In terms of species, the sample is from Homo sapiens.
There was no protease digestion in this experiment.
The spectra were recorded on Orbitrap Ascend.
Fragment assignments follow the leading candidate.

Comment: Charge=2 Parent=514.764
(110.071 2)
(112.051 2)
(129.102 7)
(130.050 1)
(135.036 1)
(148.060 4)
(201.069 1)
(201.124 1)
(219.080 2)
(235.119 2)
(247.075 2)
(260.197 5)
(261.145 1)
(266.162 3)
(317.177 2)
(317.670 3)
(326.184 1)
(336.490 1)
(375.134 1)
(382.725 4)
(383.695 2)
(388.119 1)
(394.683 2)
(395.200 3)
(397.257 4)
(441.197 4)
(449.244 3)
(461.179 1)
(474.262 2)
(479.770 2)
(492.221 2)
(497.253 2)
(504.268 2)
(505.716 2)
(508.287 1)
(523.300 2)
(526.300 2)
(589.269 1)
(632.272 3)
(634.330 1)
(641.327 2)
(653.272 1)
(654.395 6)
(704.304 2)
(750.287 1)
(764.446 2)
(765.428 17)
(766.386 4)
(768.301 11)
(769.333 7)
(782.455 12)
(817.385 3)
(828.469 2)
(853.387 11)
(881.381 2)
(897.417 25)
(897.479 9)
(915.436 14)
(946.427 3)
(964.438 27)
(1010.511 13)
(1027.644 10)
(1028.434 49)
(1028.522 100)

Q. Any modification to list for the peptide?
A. No, none to report.

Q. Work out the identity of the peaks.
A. 110.071 imm H | 219.080 a_2 | 247.075 b_2 | 260.197 y_2 | 375.134 b_3 | 382.725 y_6-H2O²⁺ | 397.257 y_3 | 449.244 y_7²⁺ | 508.287 y_4-H2O | 523.300 internal KEHK | 526.300 y_4 | 632.272 b_5 | 654.395 y_5 | 764.446 y_6-H2O | 765.428 y_6-NH3 | 769.333 b_6 | 782.455 y_6 | 897.479 y_7 | 1028.522 precursor

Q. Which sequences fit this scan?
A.
#1 MDQKEHKL 99%

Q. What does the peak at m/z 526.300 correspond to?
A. m/z 526.300, ion y_4, the last 4 residues (EHKL), charge 1+.

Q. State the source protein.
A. Heterogeneous nuclear ribonucleoprotein D0 (HNRNPD, Q14103), residues 155 to 162.